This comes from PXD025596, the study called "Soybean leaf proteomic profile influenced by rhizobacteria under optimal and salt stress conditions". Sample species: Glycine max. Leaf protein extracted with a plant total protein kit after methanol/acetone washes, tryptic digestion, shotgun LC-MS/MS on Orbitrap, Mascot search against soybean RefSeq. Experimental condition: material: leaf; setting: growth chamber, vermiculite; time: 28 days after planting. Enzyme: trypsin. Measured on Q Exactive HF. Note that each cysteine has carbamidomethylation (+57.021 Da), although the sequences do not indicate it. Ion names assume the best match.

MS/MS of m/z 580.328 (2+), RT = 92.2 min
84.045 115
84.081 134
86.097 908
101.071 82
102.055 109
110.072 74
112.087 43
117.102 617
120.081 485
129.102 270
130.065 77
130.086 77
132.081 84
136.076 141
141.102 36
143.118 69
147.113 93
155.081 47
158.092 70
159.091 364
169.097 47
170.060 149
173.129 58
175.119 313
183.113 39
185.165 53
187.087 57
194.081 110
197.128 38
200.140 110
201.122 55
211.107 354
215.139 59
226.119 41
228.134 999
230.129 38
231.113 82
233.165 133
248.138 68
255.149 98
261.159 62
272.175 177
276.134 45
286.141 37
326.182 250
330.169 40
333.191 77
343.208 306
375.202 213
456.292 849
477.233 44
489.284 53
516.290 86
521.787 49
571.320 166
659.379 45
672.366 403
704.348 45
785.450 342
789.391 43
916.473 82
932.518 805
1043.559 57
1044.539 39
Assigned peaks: 84.045 -> imm(Q-NH3); 86.097 -> imm(L/I); 101.071 -> imm(Q); 112.087 -> imm(R-NH3); 120.081 -> imm(F); 141.102 -> internal PA-CO; 158.092 -> y1-NH3; 169.097 -> internal PA; 175.119 -> y1; 197.128 -> internal LT-H2O; 200.140 -> a2; 211.107 -> b2-NH3; 215.139 -> internal LT; 228.134 -> b2; 233.165 -> internal FL-CO; 248.138 -> internal QF-CO; 261.159 -> internal FL; 276.134 -> internal QF; 326.182 -> y3-NH3; 343.208 -> y3; 375.202 -> b3; 456.292 -> y4; 477.233 -> internal FLTD; 521.787 -> y9-H2O++; 571.320 -> y5; 672.366 -> y6; 785.450 -> y7; 932.518 -> y8; 1043.559 -> y9-NH3
Call: VQFLTDIPAR (0.99)
Molecular formula: C53H86N14O15 | Monoisotopic mass: 1158.6397 Da | Matched intensity: 67% | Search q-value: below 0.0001 | Source protein: Ferredoxin thioredoxin reductase alpha chain domain-containing protein (LOC100799564, I1K1Q3) | Position in protein: 119-128 | Protein's organism: Glycine max | Neutral mass: 1158.641 Da | Order not fixed by the main ion series: V1-Q2, P8-A9